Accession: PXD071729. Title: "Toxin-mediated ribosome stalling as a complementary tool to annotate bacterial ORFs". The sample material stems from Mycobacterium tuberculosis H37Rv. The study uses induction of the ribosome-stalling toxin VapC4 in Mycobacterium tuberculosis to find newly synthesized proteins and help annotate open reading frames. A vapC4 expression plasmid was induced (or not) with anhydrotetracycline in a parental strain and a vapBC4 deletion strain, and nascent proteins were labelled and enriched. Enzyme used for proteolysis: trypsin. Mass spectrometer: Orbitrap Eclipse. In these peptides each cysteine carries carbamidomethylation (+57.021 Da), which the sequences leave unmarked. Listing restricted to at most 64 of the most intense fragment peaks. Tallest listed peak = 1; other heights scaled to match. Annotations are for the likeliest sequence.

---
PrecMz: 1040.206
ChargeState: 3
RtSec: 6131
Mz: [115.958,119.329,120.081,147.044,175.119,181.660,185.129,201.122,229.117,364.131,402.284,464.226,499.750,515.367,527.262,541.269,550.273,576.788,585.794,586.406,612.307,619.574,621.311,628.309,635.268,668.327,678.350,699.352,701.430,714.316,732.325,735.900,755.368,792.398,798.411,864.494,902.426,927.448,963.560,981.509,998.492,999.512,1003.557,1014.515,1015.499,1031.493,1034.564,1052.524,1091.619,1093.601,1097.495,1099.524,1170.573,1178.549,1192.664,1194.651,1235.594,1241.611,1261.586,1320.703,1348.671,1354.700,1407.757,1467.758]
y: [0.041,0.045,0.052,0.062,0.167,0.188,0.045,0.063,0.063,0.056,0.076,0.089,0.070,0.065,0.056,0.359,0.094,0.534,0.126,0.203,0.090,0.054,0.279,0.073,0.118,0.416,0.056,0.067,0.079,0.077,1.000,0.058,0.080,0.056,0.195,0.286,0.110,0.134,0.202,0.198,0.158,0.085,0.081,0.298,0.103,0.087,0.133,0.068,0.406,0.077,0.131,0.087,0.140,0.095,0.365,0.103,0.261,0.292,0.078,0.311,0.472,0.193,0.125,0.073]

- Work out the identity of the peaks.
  {"y1": 175.119, "y3": 402.284, "y4": 515.367, "y5": 586.406, "y6": 701.430, "y7": 864.494, "y8": 963.560, "y10": 1091.619, "y11": 1192.664, "y13": 1407.757, "b6": 628.309, "b7": 699.352, "b8": 798.411, "b9": 927.448, "b9++": 464.226, "b10": 998.492, "b10++": 499.750, "b11": 1099.524, "b11++": 550.273, "b12": 1170.573, "b12++": 585.794, "b13": 1241.611, "b13++": 621.311, "b14": 1354.700, "b15": 1467.758, "b20++": 1014.515, "b11-H2O++": 541.269, "b12-H2O++": 576.788, "b13-H2O++": 612.307, "internal-AI": 185.129, "internal-VE-CO": 201.122, "internal-VE": 229.117}

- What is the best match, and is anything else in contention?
    GRPTSEAVEATAAILDESQTGAVYDAIVKR	confident, 99%